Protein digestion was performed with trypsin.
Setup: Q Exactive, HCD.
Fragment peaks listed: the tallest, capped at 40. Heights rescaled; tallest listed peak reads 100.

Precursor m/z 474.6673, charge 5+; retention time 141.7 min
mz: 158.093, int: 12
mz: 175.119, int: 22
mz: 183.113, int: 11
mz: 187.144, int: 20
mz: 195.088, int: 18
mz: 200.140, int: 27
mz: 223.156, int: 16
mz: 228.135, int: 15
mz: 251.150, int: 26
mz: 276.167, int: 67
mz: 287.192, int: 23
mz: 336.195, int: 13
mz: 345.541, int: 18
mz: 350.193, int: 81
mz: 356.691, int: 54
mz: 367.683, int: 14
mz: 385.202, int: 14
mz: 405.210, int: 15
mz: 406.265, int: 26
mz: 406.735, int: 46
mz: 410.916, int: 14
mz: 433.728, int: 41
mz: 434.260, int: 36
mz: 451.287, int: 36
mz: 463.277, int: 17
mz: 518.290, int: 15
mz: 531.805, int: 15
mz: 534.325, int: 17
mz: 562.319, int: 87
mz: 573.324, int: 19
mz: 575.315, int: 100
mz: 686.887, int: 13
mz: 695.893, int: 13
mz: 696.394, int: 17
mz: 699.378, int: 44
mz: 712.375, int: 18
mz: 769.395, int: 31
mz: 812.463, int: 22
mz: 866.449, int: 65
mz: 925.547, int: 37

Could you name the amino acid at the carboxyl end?
It is arginine (R).

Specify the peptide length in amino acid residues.
19 residues in total.

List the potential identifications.
[TMT6plex]-GFQHLLHTLNLPGHGLETR - very strong, 99%

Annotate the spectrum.
175.119 → y1
276.167 → y2
405.210 → y3
518.290 → y4
575.315 → y5
712.375 → y6
356.691 → y6²⁺
769.395 → y7
385.202 → y7²⁺
866.449 → y8
433.728 → y8²⁺
287.192 → b1
434.260 → b2
562.319 → b3
699.378 → b4
350.193 → b4²⁺
812.463 → b5
406.735 → b5²⁺
925.547 → b6
463.277 → b6²⁺
531.805 → b7²⁺
695.893 → b10²⁺
158.093 → y1-NH3
573.324 → b8-H2O²⁺
686.887 → b10-H2O²⁺
406.265 → a2
534.325 → a3
195.088 → int(GH)
200.140 → int(LN-CO)
223.156 → int(HL-CO)
228.135 → int(LN)
251.150 → int(HL)
696.394 → b10²⁺ 13C